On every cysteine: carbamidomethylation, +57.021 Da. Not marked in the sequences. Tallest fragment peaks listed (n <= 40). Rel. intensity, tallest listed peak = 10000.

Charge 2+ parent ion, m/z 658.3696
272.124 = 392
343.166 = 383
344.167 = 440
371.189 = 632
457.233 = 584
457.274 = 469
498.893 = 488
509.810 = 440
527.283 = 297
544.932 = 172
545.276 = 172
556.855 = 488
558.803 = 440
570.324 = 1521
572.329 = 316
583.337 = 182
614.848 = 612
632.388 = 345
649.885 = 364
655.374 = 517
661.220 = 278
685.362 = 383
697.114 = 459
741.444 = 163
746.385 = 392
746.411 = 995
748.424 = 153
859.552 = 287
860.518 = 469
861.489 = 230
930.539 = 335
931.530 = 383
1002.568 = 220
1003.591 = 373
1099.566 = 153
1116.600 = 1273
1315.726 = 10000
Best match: AKDAALDAVKSAR [fairly confident]
Formula: C55H98N18O19
Calculated mass: 1314.7256 Da
Matched intensity: 62%
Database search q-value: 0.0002
Source protein: DUF883 domain-containing protein (CCNA_03579, A0A0H3CDR1)
Protein positions: 26-38
Taxon: Caulobacter vibrioides
Precursor neutral mass: 1314.725 Da
What each peak is:
mz,ion
457.233,b5
527.283,b11-NH3(2+)
558.803,y11(2+)
570.324,b6
685.362,b7
746.411,y7
930.539,y9
1099.566,y11-NH3
1116.600,y11
1315.726,prec

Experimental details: This one is from Caulobacter vibrioides NA1000. Sample conditions: strain: NA1000; medium: PYE. Protease for the digest: trypsin. The instrument in this experiment was timsTOF Pro.